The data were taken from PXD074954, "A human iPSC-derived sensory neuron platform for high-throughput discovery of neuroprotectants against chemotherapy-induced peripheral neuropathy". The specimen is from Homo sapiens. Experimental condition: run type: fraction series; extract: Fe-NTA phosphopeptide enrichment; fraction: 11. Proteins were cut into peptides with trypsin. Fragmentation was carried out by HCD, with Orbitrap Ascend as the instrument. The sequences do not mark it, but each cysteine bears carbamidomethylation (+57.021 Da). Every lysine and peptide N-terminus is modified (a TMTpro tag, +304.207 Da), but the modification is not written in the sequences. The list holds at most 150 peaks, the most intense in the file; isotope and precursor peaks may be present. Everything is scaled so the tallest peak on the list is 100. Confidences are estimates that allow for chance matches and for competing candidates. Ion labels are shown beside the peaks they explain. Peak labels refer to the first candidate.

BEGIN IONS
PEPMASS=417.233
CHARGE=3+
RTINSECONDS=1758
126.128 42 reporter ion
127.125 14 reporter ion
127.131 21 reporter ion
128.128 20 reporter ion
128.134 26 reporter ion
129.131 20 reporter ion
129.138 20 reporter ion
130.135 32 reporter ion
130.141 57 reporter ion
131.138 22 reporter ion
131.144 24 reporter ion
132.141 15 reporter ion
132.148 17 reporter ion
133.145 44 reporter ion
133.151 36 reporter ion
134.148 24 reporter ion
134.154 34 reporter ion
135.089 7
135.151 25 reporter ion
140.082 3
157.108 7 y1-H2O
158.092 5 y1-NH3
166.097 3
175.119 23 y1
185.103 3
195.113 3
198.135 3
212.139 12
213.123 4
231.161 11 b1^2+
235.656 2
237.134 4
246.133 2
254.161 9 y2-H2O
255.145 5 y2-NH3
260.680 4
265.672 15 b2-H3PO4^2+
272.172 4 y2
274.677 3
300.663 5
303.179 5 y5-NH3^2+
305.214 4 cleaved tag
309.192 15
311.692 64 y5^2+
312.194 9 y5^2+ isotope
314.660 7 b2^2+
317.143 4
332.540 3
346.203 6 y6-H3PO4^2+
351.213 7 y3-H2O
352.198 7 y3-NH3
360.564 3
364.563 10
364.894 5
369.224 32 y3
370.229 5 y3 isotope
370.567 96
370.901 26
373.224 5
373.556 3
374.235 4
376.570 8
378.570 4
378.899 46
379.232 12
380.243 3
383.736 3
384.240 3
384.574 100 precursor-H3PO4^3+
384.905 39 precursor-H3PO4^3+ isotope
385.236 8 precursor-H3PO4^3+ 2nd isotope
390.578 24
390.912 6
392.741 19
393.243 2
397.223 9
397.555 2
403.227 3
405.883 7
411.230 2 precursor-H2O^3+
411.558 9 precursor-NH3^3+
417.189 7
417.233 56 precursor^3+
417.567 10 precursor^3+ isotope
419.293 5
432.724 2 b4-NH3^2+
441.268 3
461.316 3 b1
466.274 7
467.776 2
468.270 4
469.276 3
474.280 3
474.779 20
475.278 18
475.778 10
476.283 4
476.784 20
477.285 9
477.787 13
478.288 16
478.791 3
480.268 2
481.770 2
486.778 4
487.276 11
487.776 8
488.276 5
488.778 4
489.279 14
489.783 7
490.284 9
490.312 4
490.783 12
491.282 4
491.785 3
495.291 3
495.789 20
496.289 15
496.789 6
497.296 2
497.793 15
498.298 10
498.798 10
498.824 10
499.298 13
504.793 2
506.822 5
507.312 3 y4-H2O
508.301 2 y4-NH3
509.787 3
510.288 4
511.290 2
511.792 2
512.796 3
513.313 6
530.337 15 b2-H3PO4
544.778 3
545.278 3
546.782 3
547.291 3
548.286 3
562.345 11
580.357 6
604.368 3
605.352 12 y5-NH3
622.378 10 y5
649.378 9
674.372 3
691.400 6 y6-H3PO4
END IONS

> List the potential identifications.
RS(+79.97)PRPPR 95%

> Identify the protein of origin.
Golgi-specific brefeldin A-resistance guanine nucleotide exchange factor 1 (GBF1, Q92538), residues 232 to 238.

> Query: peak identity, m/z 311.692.
m/z 311.692 is y5^2+: the last 5 residues (PRPPR), charge 2+.